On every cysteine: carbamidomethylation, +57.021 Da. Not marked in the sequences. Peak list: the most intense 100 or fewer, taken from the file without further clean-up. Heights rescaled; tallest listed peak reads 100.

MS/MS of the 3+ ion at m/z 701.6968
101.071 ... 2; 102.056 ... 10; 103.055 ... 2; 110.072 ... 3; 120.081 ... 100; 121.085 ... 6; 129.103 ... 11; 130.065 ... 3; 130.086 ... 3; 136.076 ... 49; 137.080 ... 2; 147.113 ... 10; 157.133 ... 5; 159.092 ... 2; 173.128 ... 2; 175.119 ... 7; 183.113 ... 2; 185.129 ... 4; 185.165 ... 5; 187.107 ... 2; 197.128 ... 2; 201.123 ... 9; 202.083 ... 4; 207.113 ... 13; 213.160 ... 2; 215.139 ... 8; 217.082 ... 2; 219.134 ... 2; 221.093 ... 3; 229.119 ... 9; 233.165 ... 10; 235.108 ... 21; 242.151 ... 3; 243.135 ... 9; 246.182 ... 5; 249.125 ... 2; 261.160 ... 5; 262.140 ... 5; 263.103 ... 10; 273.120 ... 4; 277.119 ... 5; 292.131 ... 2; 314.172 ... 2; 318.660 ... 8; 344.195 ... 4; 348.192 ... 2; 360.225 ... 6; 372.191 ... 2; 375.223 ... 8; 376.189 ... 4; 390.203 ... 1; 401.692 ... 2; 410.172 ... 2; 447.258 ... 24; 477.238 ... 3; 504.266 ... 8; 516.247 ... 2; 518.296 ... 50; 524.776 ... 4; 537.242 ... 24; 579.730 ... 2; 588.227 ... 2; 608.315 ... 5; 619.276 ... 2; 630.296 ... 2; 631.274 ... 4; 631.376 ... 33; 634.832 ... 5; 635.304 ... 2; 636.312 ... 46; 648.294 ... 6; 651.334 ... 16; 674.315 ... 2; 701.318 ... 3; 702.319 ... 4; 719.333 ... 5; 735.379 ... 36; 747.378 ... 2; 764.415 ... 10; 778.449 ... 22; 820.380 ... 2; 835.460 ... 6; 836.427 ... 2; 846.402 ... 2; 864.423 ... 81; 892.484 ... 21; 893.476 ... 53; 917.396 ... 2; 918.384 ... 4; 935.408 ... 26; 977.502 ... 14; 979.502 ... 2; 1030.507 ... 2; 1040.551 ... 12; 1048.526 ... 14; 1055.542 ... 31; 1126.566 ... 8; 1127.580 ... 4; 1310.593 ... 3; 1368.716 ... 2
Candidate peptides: {"HGDLNVVEIAYGALFELDK": "99%"}
Modifications: none; Formula: C96H147N23O30; Error: +0.1 ppm; Organism: Trypanosoma brucei; Precursor neutral mass: 2102.069 Da
Peak assignments: 147.113 = y1 | 262.140 = y2 | 375.223 = y3 | 504.266 = y4 | 651.334 = y5 | 764.415 = y6 | 835.460 = y7 | 892.484 = y8 | 1055.542 = y9 | 1126.566 = y10 | 1368.716 = y12 | 537.242 = b5 | 636.312 = b6 | 318.660 = b6++ | 735.379 = b7 | 864.423 = b8 | 977.502 = b9 | 524.776 = b10++ | 129.103 = y1-H2O | 130.086 = y1-NH3 | 619.276 = b6-NH3 | 846.402 = b8-H2O | 608.315 = a6 | 836.427 = a8 | 157.133 = IA-CO internal | 185.129 = IA internal | 201.123 = DL-CO internal | 207.113 = AY-CO internal | 215.139 = EI-CO internal | 221.093 = YG internal | 229.119 = DL internal | 233.165 = LF-CO internal | 235.108 = AY internal | 242.151 = GAL internal | 243.135 = EI internal | 249.125 = FE-CO internal | 261.160 = LF internal | 277.119 = FE internal | 292.131 = AYG internal | 314.172 = EIA internal | 348.192 = IAY internal | 372.191 = LFE-H2O internal | 390.203 = LFE internal | 477.238 = EIAY internal | 102.056 = immonium E | 110.072 = immonium H | 120.081 = immonium F | 136.076 = immonium Y | 121.085 = immonium F 13C | 137.080 = immonium Y 13C

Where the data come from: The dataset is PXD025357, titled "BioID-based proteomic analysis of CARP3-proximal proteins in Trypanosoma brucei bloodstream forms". The sample was obtained from Trypanosoma brucei. Sample conditions: material: cells; time: bloodstream form. For digestion, trypsin was used. Measured on Q Exactive. Processing: isotope clusters collapsed and converted to charge 1; other peaks left as measured.